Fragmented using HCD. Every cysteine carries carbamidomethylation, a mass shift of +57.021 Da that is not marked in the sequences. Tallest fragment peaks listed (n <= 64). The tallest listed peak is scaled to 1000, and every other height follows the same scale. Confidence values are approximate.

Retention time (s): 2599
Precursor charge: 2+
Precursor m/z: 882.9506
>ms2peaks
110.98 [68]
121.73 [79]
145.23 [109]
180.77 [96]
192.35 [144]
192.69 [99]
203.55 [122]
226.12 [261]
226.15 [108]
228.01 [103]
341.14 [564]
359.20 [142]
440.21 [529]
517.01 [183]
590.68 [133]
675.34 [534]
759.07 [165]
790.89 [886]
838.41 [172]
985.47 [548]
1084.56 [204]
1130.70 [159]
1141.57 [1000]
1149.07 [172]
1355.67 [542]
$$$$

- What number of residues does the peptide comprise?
  It has 17 residues.

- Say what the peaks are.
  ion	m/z
y(3) +PSR	359.20
y(7)	675.34
y(8) +Y	838.41
y(9) +F	985.47
y(10) +V	1084.56
y(11) +G	1141.57
y(13) +DV	1355.67
y(15)²⁺ +PQ	790.89
PQ internal	226.12
PQD internal	341.14
PQDV internal	440.21

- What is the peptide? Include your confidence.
  LAPQDVGVFYGSTAPSR (99%)

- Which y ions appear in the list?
  y3, y7, y8, y9, y10, y11, y13 and y15.

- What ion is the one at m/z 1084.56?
  m/z: 1084.56 | Ion: y(10) | Description: the last 10 residues (VFYGSTAPSR), charge 1+

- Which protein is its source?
  Period circadian protein homolog 1 (PER1, O15534), residues 258 to 274.